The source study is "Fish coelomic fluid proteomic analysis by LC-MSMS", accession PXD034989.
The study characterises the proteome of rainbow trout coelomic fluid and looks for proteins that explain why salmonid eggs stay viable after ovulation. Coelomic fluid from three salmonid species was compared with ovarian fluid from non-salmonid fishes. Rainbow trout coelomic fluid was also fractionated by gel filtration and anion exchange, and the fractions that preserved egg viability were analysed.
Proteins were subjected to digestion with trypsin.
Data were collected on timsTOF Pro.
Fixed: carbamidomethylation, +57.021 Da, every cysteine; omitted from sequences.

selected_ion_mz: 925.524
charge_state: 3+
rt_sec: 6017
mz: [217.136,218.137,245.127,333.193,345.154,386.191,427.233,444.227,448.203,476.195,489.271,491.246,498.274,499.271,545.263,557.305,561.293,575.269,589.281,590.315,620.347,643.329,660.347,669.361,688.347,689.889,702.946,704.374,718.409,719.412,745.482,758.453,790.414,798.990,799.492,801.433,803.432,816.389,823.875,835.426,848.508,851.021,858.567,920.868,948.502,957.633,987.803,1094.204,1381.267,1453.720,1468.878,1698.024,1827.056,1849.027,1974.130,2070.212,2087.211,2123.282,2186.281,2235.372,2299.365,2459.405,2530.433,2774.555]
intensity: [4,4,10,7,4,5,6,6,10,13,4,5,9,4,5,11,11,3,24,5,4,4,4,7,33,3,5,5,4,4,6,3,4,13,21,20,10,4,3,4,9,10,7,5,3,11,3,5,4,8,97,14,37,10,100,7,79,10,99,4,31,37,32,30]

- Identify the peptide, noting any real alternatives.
  MLACIVLFETKPPM[+15.9949]GLVITLASILK (firm, 99%)

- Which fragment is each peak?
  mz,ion
217.136,a2
444.227,int ACIV
448.203,a4
476.195,b4
489.271,int VLFE
491.246,int LFET
589.281,b5
688.347,b6
745.482,y7
798.990,y15^2+
799.492,y15^2+ iso1
801.433,b7
858.567,y8
948.502,b8
957.633,y9
1468.878,y14
1698.024,y16
1827.056,y17
1974.130,y18
2087.211,y19
2186.281,y20
2235.372,y21-CH4SO
2299.365,y21
2459.405,y22
2530.433,y23
2774.555,p

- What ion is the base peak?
  The ion observed at m/z 1974.130 is y18. It represents the last 18 residues (FETKPPMGLVITLASILK), charge 1+.